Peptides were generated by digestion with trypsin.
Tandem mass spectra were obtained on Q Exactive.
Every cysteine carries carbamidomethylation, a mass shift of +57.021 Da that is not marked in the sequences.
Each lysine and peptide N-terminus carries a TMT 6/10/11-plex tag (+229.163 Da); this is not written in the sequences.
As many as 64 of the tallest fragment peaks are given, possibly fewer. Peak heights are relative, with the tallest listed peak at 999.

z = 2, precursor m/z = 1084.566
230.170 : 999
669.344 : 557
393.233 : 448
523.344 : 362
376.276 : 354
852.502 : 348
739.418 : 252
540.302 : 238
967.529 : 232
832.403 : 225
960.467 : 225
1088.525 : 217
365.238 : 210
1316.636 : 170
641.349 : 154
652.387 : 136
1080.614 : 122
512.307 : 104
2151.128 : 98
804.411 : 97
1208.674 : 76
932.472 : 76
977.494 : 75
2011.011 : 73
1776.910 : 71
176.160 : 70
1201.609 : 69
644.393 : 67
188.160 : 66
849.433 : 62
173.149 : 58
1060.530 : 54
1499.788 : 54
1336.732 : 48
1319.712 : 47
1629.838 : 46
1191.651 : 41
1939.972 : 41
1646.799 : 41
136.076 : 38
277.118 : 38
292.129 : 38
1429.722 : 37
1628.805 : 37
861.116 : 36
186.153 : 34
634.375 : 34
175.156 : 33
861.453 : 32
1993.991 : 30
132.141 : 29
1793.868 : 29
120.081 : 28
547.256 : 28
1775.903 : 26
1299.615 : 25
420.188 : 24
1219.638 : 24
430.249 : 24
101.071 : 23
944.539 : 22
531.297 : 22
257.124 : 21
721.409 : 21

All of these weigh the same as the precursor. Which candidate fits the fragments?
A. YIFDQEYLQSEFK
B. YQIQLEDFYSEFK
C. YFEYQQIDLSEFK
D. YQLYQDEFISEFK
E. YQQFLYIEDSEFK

C, that is, YFEYQQIDLSEFK.

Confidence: 99%
What each peak is: [(230.170, "whole tag"), (669.344, "b3"), (393.233, "b1"), (523.344, "y2"), (376.276, "y1"), (852.502, "y5"), (739.418, "y4"), (540.302, "b2"), (967.529, "y6"), (832.403, "b4"), (960.467, "b5"), (1088.525, "b6"), (365.238, "a1"), (1316.636, "b8"), (641.349, "a3"), (652.387, "y3"), (1080.614, "y7"), (512.307, "a2"), (804.411, "a4"), (1208.674, "y8"), (932.472, "a5"), (1201.609, "b7"), (1060.530, "a6"), (1499.788, "y10"), (1336.732, "y9"), (1319.712, "y9-NH3"), (1191.651, "y8-NH3"), (136.076, "imm Y"), (277.118, "internal FE"), (292.129, "internal YQ"), (1429.722, "b9"), (634.375, "y3-H2O"), (120.081, "imm F"), (1775.903, "y12"), (1299.615, "b8-NH3"), (420.188, "internal YQQ"), (101.071, "imm Q"), (257.124, "internal QQ"), (721.409, "y4-H2O")]